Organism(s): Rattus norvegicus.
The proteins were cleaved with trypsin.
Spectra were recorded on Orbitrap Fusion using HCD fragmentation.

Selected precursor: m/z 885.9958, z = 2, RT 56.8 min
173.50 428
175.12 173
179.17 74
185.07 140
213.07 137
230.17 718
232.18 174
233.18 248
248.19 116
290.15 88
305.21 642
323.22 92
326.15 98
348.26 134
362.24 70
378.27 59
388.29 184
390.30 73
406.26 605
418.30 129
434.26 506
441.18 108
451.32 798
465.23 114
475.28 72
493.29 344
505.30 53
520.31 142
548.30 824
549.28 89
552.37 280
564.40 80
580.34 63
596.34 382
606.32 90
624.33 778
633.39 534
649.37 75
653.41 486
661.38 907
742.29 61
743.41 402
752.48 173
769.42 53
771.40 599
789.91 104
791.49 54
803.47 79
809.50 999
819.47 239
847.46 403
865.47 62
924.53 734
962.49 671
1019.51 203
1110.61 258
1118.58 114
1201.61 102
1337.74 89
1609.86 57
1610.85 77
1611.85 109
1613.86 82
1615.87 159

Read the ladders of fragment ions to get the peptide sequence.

The precursor's neutral mass is 1769.977 Da, given m/z 885.9958 and charge 2+.

y series | from C-terminus | start H2O + H+ (19.018):
y1 451.32: +432.30 = K(+304.21)
y2 552.37: +101.05 = T
y3 653.41: +101.04 = T
y4 752.48: +99.07 = V
y5 809.50: +57.02 = G
y6 924.53: +115.03 = D
y7 1110.61: +186.08 = W
y9 1337.74: +227.13 = possibly A + R, or L/I + N, or Q + V
Between the last y ion and the whole peptide (MH+): 433.24 = E with the terminal +304.21

b series, read from the N-terminus, beginning at a proton (1.007):
b1 434.26: +433.25 = E with the terminal +304.21
b2 548.30: +114.04 = N
b3 661.38: +113.08 = L/I
b4 847.46: +186.08 = W
b5 962.49: +115.03 = D
b6 1019.51: +57.02 = G
b7 1118.58: +99.07 = V
(MH+ - H2O) less the final b ion: 634.39 = unidentified residues

The match is the peptide (tmtpro)-ENIWDGVTTK(tmtpro). Its calculated mass is 1769.981 Da. Telling L from I takes more than these masses.

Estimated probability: 0.99
Interpreted peaks: intact tag (305.21), a(1) (406.26), b(1) (434.26), y(1) (451.32), a(2) (520.31), b(2) (548.30), y(2) (552.37), a(3) (633.39), y(3) (653.41), b(3) (661.38), y(4) (752.48), y(5)-H2O (791.49), y(5) (809.50), a(4) (819.47), b(4) (847.46), y(6) (924.53), b(5) (962.49), b(6) (1019.51), y(7) (1110.61), b(7) (1118.58), b(8)-H2O (1201.61), y(9) (1337.74)